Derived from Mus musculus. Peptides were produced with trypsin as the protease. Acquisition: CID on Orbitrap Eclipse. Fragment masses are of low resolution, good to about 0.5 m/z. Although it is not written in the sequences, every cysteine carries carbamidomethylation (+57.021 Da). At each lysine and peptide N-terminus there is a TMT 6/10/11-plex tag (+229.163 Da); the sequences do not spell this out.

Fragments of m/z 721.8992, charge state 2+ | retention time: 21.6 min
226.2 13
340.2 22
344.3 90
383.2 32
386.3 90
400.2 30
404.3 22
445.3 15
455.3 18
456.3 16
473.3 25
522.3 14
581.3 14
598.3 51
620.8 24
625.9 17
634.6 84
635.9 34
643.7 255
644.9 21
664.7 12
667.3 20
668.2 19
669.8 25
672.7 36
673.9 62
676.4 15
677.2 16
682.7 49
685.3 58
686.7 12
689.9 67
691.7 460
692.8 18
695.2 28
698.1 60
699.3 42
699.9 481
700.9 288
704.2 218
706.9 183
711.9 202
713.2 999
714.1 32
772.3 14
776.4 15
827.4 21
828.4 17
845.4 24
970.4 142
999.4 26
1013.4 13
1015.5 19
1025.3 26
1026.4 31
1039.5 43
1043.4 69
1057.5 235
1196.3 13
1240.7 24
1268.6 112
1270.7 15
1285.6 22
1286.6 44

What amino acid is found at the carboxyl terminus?
R (arginine).

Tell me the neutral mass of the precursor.
1441.784 Da, the result of (m/z minus 1.00728) times 2.

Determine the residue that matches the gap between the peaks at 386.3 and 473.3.
They sit 87.0 apart, and that matches serine (S) (residue mass 87.0).

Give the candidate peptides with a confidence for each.
RSPTSSPTPQR
Conf.: 99%
Other contenders: none

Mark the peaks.
383.2 [y3-NH3], 386.3 [b1], 400.2 [y3], 473.3 [b2], 598.3 [y5], 634.6 [b10(2+)], 667.3 [y6-H2O], 685.3 [y6], 713.2 [parent-H2O(2+)], 827.4 [b6-H2O], 845.4 [b6], 970.4 [y9], 1026.4 [b8-NH3], 1039.5 [y10-H2O], 1043.4 [b8], 1057.5 [y10], 1240.7 [a10], 1268.6 [b10]

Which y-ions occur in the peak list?
y3, y5, y6, y9 and y10.